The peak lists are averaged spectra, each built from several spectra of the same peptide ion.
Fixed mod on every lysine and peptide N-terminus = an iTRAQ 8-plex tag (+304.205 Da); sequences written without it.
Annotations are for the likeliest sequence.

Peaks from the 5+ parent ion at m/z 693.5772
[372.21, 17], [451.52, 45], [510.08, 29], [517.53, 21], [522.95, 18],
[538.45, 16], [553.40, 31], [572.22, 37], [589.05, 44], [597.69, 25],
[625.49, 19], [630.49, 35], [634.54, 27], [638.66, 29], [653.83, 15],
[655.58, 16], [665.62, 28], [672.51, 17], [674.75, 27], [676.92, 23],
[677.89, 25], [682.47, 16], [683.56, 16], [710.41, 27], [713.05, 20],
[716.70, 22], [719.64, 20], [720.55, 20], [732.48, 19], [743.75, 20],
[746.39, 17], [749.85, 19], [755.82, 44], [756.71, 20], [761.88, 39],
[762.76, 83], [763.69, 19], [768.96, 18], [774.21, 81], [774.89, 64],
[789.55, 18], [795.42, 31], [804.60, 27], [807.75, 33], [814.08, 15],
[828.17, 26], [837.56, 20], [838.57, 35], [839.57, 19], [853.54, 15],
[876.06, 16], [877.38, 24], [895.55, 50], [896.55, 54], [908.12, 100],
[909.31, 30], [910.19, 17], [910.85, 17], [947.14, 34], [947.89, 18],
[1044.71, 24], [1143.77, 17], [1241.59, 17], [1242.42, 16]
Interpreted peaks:
y1: 451.52
b2: 517.53
y2: 538.45
y3: 625.49
b3: 630.49
y8^2+: 634.54
y17^3+: 807.75
y11^2+: 837.56
y20^3+: 908.12
b7: 1044.71
b8: 1143.77
b18^2+: 1241.59
Best candidate: LVLLGDEVYQQN[+0.9840]IYQDERPFISSK
ID confidence: speculative
Other candidates: LVLLGDEVYQ[+0.9840]QNIYQDERPFISSK, speculative; LVLLGDEVYQQ[+0.9840]NIYQDERPFISSK, speculative; LVLLGDEVYQQNIYQ[+0.9840]DERPFISSK, speculative

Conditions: Sample: Arabidopsis thaliana. Ion dissociation was performed by CID. MS2 resolution: low (0.5 m/z tolerance).